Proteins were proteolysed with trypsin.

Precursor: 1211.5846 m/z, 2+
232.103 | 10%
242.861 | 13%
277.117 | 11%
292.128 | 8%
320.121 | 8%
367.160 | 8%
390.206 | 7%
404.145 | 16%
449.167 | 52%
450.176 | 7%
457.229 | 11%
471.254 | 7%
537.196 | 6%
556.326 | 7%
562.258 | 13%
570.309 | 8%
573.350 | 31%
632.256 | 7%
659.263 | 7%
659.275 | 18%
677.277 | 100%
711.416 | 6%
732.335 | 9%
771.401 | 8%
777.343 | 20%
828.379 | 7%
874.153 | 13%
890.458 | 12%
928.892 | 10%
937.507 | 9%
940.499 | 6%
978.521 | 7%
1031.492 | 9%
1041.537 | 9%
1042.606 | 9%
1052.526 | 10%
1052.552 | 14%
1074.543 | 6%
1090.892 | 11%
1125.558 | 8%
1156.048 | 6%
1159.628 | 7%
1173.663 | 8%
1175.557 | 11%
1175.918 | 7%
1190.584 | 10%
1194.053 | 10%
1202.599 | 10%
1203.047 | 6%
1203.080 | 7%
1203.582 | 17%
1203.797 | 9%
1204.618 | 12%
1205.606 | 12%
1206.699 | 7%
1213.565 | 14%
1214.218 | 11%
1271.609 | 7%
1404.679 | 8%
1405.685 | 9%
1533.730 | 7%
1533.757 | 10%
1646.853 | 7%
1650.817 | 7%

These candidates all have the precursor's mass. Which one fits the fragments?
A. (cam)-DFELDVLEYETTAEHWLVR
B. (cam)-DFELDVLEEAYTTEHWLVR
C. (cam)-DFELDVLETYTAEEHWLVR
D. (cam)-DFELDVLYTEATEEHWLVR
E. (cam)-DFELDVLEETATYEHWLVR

B

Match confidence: fairly high
Assignments: a_2+ (292.128), b_2+ (320.121), b_3+ (449.167), internal ELDV (457.229), y_4-NH3+ (556.326), b_4+ (562.258), y_4+ (573.350), b_5-H2O+ (659.263), b_5+ (677.277), y_7+ (940.499), y_8+ (1041.537), y_18++ (1125.558), p-NH3++ (1203.080), p-NH3++ isotope (1203.582), y_9+ (1204.618), y_11+ (1404.679), y_11+ isotope (1405.685), y_12+ (1533.730)